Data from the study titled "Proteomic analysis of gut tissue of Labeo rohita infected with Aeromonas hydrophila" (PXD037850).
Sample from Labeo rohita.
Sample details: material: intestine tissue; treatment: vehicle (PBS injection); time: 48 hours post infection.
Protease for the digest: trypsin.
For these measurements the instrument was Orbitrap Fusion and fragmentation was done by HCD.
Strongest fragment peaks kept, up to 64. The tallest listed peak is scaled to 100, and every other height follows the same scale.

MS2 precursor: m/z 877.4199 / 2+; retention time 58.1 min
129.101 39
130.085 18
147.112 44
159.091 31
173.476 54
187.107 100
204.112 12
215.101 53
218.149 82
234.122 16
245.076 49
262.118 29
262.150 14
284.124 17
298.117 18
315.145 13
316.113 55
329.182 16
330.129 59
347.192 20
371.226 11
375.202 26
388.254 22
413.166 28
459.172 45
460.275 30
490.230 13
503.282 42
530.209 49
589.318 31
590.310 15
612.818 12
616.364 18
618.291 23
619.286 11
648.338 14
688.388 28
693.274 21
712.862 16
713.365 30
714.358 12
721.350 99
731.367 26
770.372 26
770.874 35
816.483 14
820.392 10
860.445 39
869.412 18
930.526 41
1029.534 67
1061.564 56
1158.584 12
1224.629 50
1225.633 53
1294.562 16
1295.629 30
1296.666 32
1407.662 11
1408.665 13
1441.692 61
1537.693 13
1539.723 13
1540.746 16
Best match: DVDEAYMNKVELEAK
Confidence: high, 99%
Alternatives: none in contention
Formula: C75H120N18O28S; Monoisotopic mass: 1752.8240 Da; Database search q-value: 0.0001; Neutral mass: 1752.825 Da
Explained peaks:
- 129.101: y1-H2O
- 130.085: y1-NH3
- 147.112: y1
- 187.107: a2
- 215.101: b2
- 218.149: y2
- 245.076: internal DE
- 316.113: internal DEA
- 329.182: y3-H2O
- 330.129: b3
- 347.192: y3
- 459.172: b4
- 460.275: y4
- 530.209: b5
- 589.318: y5
- 612.818: y10++
- 648.338: y11++
- 688.388: y6
- 693.274: b6
- 712.862: y12++
- 770.372: y13++
- 770.874: y13++ 13C
- 816.483: y7
- 930.526: y8
- 1061.564: y9
- 1224.629: y10
- 1225.633: y10 13C
- 1294.562: b11
- 1539.723: y13